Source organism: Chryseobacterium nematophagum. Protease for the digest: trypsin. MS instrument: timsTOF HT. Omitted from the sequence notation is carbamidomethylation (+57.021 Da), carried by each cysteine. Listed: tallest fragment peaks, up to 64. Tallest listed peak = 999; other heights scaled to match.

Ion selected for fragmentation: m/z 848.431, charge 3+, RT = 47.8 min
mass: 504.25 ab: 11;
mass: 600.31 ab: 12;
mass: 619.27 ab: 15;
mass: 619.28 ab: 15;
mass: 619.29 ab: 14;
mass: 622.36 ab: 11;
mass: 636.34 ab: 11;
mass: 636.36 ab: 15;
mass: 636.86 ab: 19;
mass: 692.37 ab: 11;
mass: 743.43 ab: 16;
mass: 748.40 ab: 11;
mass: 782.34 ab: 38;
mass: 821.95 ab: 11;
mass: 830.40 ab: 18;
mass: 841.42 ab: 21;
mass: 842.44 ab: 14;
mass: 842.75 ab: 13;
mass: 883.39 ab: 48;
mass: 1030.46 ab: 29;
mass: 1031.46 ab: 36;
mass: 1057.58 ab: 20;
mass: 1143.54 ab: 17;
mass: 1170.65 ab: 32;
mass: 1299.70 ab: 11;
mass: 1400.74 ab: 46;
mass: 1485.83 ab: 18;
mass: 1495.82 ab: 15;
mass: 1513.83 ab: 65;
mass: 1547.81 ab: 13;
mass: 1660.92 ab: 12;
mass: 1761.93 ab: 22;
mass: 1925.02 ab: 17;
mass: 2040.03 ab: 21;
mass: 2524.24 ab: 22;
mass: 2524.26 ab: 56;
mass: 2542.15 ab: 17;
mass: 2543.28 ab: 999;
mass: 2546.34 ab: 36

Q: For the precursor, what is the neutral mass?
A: Taking the proton mass 1.00728 off the m/z and then multiplying by 3 gives 2542.271 Da.

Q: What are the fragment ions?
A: 504.25: y4, 600.31: b5, 619.28: y5, 636.36: b11++, 636.86: b11++ M+1, 692.37: b12-NH3++, 748.40: b13-H2O++, 782.34: y6, 821.95: b14-H2O++, 830.40: b7, 842.75: parent-NH3+++, 883.39: y7, 1030.46: y8, 1031.46: y8 M+1, 1057.58: b9, 1143.54: y9, 1170.65: b10, 1400.74: b12, 1485.83: a13, 1495.82: b13-H2O, 1513.83: b13, 1660.92: b14, 1761.93: b15, 1925.02: b16, 2040.03: b17, 2543.28: parent

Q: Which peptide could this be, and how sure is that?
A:
1. RLNTDTEKVITEIFTYDSQNR	99%